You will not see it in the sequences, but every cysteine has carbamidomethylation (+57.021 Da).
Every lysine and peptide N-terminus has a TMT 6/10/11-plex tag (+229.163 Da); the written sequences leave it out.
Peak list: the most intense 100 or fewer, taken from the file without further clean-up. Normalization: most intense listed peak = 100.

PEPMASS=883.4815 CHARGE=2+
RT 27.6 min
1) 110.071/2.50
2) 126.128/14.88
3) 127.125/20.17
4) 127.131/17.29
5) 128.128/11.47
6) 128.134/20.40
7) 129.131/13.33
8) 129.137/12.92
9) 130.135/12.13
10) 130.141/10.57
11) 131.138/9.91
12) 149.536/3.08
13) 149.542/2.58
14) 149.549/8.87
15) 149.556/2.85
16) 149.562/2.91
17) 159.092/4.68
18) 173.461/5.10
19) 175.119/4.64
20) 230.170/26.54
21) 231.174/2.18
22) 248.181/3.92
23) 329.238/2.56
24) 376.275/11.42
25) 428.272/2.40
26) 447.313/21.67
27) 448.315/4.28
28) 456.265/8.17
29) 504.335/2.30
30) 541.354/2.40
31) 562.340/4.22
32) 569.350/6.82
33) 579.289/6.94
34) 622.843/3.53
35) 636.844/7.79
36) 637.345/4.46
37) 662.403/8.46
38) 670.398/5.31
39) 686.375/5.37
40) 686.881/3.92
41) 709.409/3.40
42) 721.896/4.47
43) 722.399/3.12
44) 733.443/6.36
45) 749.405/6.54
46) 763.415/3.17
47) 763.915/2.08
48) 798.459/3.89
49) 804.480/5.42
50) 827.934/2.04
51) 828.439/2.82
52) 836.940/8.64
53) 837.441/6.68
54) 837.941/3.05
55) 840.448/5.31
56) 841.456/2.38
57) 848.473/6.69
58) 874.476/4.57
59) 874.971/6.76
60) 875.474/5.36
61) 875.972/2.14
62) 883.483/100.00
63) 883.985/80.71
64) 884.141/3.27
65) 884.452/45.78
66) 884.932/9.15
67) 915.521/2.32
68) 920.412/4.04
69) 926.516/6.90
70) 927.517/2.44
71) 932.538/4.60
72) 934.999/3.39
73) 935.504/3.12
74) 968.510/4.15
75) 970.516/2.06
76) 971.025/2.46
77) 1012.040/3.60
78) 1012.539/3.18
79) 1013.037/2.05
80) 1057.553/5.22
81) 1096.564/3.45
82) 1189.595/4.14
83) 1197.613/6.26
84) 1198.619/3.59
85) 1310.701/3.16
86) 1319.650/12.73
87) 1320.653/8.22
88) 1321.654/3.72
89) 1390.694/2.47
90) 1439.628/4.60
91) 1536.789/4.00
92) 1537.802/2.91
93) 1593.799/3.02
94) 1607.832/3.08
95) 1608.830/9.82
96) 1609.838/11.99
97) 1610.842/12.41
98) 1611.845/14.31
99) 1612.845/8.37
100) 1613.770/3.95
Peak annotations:
| m/z | ion |
|---|---|
| 883.483 | prec^2+ |
| 883.985 | prec^2+ M+1 |
| 230.170 | whole tag |
| 447.313 | y2 |
| 128.134 | reporter ion |
| 127.125 | reporter ion |
| 127.131 | reporter ion |
| 126.128 | reporter ion |
| 129.131 | reporter ion |
| 129.137 | reporter ion |
| 1319.650 | b9 |
| 130.135 | reporter ion |
| 128.128 | reporter ion |
| 376.275 | y1 |
| 130.141 | reporter ion |
| 131.138 | reporter ion |
| 1320.653 | b9 M+1 |
| 456.265 | b2 |
| 926.516 | b6 |
| 569.350 | b3 |
| 874.971 | prec-NH3^2+ |
| 1197.613 | y8 |
| 875.474 | prec-NH3^2+ M+1 |
| 670.398 | b4 |
| 840.448 | y5 |
| 1057.553 | b7 |
| 874.476 | prec-H2O^2+ |
| 448.315 | y2 M+1 |
| 562.340 | y3 |
| 968.510 | y6 |
| 798.459 | b5 |
| 1321.654 | b9 M+2 |
| 1198.619 | y8 M+1 |
| 1096.564 | y7 |
| 709.409 | y4 |
| 1310.701 | y9 |
| 1390.694 | b10 |
| 927.517 | b6 M+1 |
| 428.272 | a2 |
| 541.354 | a3 |
| 841.456 | y5 M+1 |
| 231.174 | whole tag M+1 |
| 875.972 | prec-NH3^2+ M+2 |
Proposed peptide: PELTQQMFDAK
Confidence: confident, 99%
Modifications: only the fixed ones | Cleavages seen: 9 of 10 | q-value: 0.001 | Observed mass: 1764.948 Da | Specificity: one end was not made by the enzyme | Residues the ladder does not order: P1-E2

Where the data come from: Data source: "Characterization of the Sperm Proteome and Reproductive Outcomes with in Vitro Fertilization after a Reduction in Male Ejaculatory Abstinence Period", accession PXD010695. Material from Homo sapiens was analysed. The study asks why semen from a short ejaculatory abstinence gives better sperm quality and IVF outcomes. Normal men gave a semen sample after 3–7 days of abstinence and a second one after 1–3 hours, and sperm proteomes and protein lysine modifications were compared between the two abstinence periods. Experimental condition: material: sperm from semen; clinical group: normal. Proteins were cut into peptides with trypsin. The instrument in this experiment was Orbitrap Fusion; ions were fragmented by HCD.